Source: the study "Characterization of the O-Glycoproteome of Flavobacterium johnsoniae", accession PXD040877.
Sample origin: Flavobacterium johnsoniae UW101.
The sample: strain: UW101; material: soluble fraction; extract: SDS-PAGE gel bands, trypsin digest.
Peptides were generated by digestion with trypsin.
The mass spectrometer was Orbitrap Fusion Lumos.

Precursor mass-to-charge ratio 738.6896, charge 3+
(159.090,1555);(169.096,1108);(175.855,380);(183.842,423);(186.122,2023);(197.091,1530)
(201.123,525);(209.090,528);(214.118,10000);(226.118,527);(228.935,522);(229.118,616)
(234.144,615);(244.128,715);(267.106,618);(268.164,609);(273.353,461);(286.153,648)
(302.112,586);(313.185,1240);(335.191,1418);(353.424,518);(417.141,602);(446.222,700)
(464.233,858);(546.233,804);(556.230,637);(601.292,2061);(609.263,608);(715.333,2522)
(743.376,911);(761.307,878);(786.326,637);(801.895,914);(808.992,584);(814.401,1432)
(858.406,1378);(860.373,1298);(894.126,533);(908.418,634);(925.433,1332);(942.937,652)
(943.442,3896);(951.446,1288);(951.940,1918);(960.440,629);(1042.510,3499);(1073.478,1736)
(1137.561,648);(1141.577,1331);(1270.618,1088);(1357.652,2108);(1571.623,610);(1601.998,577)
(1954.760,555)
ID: VNVWDDKSEVVEVNHETSK
Est. probability: 0.99
Theoretical neutral mass: 2213.0600 Da
Bonds covered: 15 of 18
Taxon: Flavobacterium johnsoniae
Order not shown by the fragments: V1-N2, S18-K19
Fragment ions:
m/z 234.144: y2
m/z 335.191: y3
m/z 464.233: y4
m/z 601.292: y5
m/z 715.333: y6
m/z 814.401: y7
m/z 943.442: y8
m/z 1042.510: y9
m/z 1141.577: y10
m/z 1270.618: y11
m/z 1357.652: y12
m/z 743.376: y13++
m/z 858.406: y15++
m/z 951.446: y16++
m/z 214.118: b2
m/z 313.185: b3
m/z 1073.478: b9
m/z 446.222: y4-H2O
m/z 925.433: y8-H2O
m/z 942.937: y16-NH3++
m/z 197.091: b2-NH3
m/z 186.122: a2
m/z 201.123: int. EV-CO
m/z 229.118: int. EV
m/z 244.128: int. DK
m/z 267.106: int. HE
m/z 286.153: int. VW
m/z 302.112: int. WD
m/z 417.141: int. WDD
m/z 159.090: immonium W
m/z 951.940: y16++ isotope